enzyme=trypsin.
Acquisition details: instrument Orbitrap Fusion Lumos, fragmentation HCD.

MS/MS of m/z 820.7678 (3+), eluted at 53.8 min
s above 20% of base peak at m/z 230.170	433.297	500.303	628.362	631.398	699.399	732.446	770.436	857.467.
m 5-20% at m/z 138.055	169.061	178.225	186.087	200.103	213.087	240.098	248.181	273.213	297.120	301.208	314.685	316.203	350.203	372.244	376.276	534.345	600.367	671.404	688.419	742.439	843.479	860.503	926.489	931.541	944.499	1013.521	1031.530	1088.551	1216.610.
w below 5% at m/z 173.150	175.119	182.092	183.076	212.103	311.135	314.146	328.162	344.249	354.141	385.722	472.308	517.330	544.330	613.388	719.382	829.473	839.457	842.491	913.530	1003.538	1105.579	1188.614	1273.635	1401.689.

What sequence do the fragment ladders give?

Charge 3+ and m/z 820.7678 put the neutral mass of the precursor at 2459.282 Da.

Starting from water plus a proton (19.018), the y series reads from the C-terminus:
y1 376.276: +357.258 = K(+229.16)
y2 433.297: +57.021 = G
y3 534.345: +101.048 = T
y4 631.398: +97.053 = P
y5 732.446: +101.048 = T
y6 860.503: +128.057 = Q
y7 931.541: +71.038 = A
From the end of the y ladder to the whole peptide (MH+): 1528.75 = residues left unassigned

b-ion ladder, read starting at the N-terminus, from a single proton (1.007):
b1 301.208: +300.201 = A with the terminal +229.16
b2 372.244: +71.036 = A
b3 500.303: +128.059 = Q
b4 628.362: +128.059 = Q
b5 699.399: +71.037 = A
b6 770.436: +71.037 = A
b7 857.467: +87.031 = S
b8 944.499: +87.032 = S
b9 1031.530: +87.031 = S
b10 1088.551: +57.021 = G
b11 1216.610: +128.059 = Q
b12 1273.635: +57.025 = G
b13 1401.689: +128.054 = Q

Joining the ladders at b 1401.689 and y 931.541: 128.07 = Q

Calculated mass 2459.277 Da; matched peptide (tmt)-AAQQAASSSGQGQQAQTPTGK(tmt).

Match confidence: confident, 99%
Ion assignments: internal GQ = 186.087, internal AQ = 200.103, intact tag = 230.170, a1 = 273.213, b1 = 301.208, internal QGQ = 314.146, y4++ = 316.203, internal AQQ = 328.162, a2 = 344.249, b2 = 372.244, y1 = 376.276, y2 = 433.297, a3 = 472.308, b3 = 500.303, y3 = 534.345, a4 = 600.367, y4-H2O = 613.388, b4 = 628.362, y4 = 631.398, a5 = 671.404, b5 = 699.399, y5 = 732.446, a6 = 742.439, b6 = 770.436, a7 = 829.473, b7-H2O = 839.457, y6-H2O = 842.491, y6-NH3 = 843.479, b7 = 857.467, y6 = 860.503, y7-H2O = 913.530, b8-H2O = 926.489, y7 = 931.541, b8 = 944.499, a9 = 1003.538, b9-H2O = 1013.521, b9 = 1031.530, b10 = 1088.551, a11 = 1188.614, b11 = 1216.610, b12 = 1273.635, b13 = 1401.689